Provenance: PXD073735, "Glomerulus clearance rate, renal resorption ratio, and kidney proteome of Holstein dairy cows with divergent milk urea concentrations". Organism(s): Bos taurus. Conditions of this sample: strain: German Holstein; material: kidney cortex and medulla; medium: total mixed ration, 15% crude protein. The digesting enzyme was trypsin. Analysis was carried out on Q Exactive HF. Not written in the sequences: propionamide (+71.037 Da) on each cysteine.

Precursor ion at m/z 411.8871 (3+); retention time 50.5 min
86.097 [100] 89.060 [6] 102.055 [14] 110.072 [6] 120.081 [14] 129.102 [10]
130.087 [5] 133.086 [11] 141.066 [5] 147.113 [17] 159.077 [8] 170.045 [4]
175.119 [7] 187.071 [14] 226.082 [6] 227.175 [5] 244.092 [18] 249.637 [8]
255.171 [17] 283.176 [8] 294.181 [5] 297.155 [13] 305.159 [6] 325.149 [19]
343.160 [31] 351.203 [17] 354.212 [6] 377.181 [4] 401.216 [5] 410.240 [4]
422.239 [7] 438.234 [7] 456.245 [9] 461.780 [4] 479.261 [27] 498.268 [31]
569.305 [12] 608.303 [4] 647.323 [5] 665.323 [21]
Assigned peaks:
| m/z | ion |
|---|---|
| 147.113 | y1 |
| 294.181 | y2 |
| 351.203 | y3 |
| 422.239 | y4 |
| 479.261 | y5 |
| 608.303 | y6 |
| 665.323 | y7 |
| 244.092 | b2 |
| 343.160 | b3 |
| 456.245 | b4 |
| 129.102 | y1-H2O |
| 130.087 | y1-NH3 |
| 226.082 | b2-H2O |
| 325.149 | b3-H2O |
| 438.234 | b4-H2O |
| 102.055 | a1 |
| 159.077 | int(GE-CO) |
| 187.071 | int(GE) |
| 227.175 | int(LI) |
| 86.097 | Imm-L/I |
| 120.081 | Imm-F |
Proposed sequence: ENVLIGEGAGFK - confident
Molecular formula: C55H88N14O18; Mass error: -0.5 ppm; Backbone bonds with an ion: 10 of 11; From protein: Medium-chain specific acyl-CoA dehydrogenase, mitochondrial (ACADM, Q3SZB4); Position in protein: 260-271; Measured neutral mass: 1232.639 Da; Order not shown by the fragments: E1-N2